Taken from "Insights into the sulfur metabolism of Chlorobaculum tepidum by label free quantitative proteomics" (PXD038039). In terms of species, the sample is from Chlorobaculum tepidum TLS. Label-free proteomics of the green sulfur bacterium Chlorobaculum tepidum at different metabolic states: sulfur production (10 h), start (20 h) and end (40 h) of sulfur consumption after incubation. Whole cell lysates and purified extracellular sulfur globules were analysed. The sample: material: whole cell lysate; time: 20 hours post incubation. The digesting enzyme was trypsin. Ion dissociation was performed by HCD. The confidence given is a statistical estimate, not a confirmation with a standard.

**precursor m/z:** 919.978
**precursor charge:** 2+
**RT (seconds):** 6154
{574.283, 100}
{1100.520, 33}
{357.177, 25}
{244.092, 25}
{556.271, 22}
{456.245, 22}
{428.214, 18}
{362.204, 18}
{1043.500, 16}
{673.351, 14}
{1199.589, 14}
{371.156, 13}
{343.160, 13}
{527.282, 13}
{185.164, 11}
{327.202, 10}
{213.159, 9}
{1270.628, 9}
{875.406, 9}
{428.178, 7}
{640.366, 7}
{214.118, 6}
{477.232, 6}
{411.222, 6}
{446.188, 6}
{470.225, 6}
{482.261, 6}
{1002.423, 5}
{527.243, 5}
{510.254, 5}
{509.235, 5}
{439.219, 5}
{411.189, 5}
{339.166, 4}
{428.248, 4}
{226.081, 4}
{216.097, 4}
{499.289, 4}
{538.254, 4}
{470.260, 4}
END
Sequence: IVNELAVGPASDVPN(deam)GTGK
Probability: 0.99
Alternative assignments: n/a
Monoisotopic mass: 1837.9422 Da; Share of listed intensity explained: 87%; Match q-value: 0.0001; Protein's organism: Chlorobaculum tepidum; Measured neutral mass: 1837.941 Da; Order not fixed by the main ion series: I1-V2, P9-A10, S11-D12, G16-K19
Marked peaks: a2 185.16 | b2 213.16 | internal-VN 214.12 | internal-GTG 216.10 | internal-NE-H2O 226.08 | internal-NE 244.09 | b3 327.20 | internal-NEL-H2O 339.17 | internal-VNE 343.16 | internal-NEL 357.18 | y4 362.20 | internal-PASD 371.16 | internal-PN(deam)GTG 428.18 | internal-NELA 428.21 | a4 428.25 | b4-NH3 439.22 | b4 456.25 | internal-PASDV 470.23 | y5 477.23 | y6-H2O 556.27 | y6 574.28 | b6 640.37 | y7 673.35 | y9 875.41 | y11 1043.50 | y12 1100.52 | y13 1199.59 | y14 1270.63